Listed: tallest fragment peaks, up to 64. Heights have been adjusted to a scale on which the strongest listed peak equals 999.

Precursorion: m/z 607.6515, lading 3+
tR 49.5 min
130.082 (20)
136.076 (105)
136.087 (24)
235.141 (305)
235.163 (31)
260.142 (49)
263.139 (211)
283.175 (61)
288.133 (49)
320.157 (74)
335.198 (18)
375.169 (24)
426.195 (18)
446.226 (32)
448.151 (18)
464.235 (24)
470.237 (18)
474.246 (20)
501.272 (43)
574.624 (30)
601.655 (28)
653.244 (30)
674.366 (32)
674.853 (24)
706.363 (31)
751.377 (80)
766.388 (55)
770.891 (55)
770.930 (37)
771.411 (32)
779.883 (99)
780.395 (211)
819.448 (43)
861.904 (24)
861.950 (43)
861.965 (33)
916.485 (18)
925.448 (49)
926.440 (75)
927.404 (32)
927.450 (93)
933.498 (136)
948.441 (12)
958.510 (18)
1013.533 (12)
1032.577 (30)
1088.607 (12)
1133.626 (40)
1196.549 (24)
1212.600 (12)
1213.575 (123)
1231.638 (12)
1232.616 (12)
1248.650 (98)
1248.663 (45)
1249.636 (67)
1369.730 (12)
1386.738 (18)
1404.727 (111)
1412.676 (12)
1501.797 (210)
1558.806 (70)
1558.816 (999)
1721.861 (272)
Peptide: VYGPGVDTVNLNKETSK, probability 99%
Calculated mass: 1819.9316 Da | Precursor mass error: +0.6 ppm | Bonds covered: 13 of 16 | Protein match: Rab-protein 8 (D915_004592, A0A2H1CH07) | Residues: 204-220 | Organism: Fasciola hepatica | Neutral mass: 1819.933 Da | Residues the ladder does not order: N12-K13, T15-K17
Peak identities: 136.076 Imm-Y | 235.141 a2 | 263.139 b2 | 320.157 b3 | 335.198 y3 | 375.169 int. YGPG | 446.226 y4-H2O | 464.235 y4 | 601.655 precursor-H2O^3 | 674.366 y12^2 | 706.363 y6 | 770.891 y15-H2O^2 | 819.448 y7 | 916.485 y8-NH3 | 933.498 y8 | 1032.577 y9 | 1133.626 y10 | 1212.600 b12-NH3 | 1231.638 y11-NH3 | 1248.650 y11 | 1386.738 y13-H2O | 1404.727 y13 | 1501.797 y14 | 1558.806 y15 | 1721.861 y16

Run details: The sample was taken from Fasciola hepatica. Extracellular vesicles from 5 h adult worm excretory-secretory culture, concentrated by gravity flow dialysis (1000 kDa) and 0.2 µm filtered; in-solution trypsin digestion, C18 stage tip, nanoLC-ESI-MS/MS on Orbitrap Fusion, Mascot/Scaffold search. Conditions of this sample: material: extracellular vesicles from excretory-secretory products; time: adult stage, 5 h culture; extract: gravity flow dialysis isolation. Cleaved with trypsin.